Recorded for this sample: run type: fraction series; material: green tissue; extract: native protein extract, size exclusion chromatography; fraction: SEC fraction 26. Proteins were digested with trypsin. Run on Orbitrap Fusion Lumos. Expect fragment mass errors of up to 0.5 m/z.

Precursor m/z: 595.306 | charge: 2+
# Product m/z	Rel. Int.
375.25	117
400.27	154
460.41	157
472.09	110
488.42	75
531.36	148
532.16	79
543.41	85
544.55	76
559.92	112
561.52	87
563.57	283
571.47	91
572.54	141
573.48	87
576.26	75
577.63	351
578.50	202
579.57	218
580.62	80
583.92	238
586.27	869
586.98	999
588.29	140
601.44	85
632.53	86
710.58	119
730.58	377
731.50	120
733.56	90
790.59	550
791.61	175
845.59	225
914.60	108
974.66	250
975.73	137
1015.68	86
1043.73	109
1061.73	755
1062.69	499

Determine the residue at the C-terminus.
R, arginine.

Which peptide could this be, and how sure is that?
KSEDELIAER (confidence 0.99)

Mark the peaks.
p-H2O^2 (586.27); y9 (1061.73); y9 M+1 (1062.69); y6 (730.58); y8 (974.66); y7 (845.59); b4 (460.41); y9^2 (531.36); y8 M+1 (975.73); y6 M+1 (731.50); y3 (375.25); b5-H2O (571.47); b9 (1015.68); y5 (601.44); y4 (488.42)

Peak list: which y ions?
y3, y4, y5, y6, y7, y8 and y9.

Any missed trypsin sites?
1 left uncut: after K1.

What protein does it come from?
malate dehydrogenase (NADP(+)) (SELMODRAFT_175392, D8RY96), residues 411 to 420 (other genes whose proteins hold it: 1).